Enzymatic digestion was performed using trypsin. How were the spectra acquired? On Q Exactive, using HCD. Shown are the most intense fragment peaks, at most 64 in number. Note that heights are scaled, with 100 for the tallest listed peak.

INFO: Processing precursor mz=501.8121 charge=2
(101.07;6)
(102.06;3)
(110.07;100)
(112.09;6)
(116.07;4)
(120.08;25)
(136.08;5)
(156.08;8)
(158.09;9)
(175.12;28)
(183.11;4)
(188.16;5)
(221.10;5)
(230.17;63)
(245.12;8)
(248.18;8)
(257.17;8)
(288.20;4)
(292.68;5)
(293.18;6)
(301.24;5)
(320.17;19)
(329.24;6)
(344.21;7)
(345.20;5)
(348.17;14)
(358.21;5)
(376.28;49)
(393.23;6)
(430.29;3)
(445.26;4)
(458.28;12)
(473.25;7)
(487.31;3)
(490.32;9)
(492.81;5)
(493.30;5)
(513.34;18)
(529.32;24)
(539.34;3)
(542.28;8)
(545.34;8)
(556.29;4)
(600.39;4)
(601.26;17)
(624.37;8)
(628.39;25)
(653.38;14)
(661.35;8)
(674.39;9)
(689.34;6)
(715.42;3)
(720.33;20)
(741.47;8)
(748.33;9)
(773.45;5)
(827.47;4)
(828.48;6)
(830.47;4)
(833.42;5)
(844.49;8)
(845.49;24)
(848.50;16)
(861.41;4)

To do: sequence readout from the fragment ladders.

For precursor m/z 501.8121 and charge 2+: neutral mass 1001.610 Da.

From a start of water plus a proton (19.018), the y ions read from the C-terminal end:
y1 175.12: +156.10 = R
y ion 545.34: +370.22 = a gap of unknown composition
y ion 674.39: +129.05 = E
From the last y ion up to MH+: 328.23 = V with the terminal +229.16

With a proton (1.007) as the starting point, the b ladder from the N-terminus reads:
b1 329.24: +328.23 = V with the terminal +229.16
b2 458.28: +129.04 = E
b3 529.32: +71.04 = A
b4 628.39: +99.07 = V
b5 741.47: +113.08 = L/I
From the end of the b ladder to the whole peptide (MH+, less water): 243.14 = a gap, perhaps R + S

Between the cleavages of b 741.47 and y 175.12, by the precursor mass: 87.03 = S

The match is the peptide [TMT6plex]-VEAVLSR. Its calculated mass is 1001.607 Da. Telling L from I takes more than these masses.

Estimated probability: 0.99
Fragment ions: 175.12 = y1 +R, 545.34 = y5, 674.39 = y6 +E, 329.24 = b1 +[TMT6plex]-V, 458.28 = b2 +E, 529.32 = b3 +A, 628.39 = b4 +V, 741.47 = b5 +L, 158.09 = y1-NH3, 245.12 = y2-NH3, 358.21 = y3-NH3, 301.24 = a1, 430.29 = a2, 600.39 = a4, 492.81 = prec-H2O²⁺, 102.06 = immonium E, 112.09 = immonium R-NH3, 230.17 = whole tag, 493.30 = prec-H2O²⁺ isotope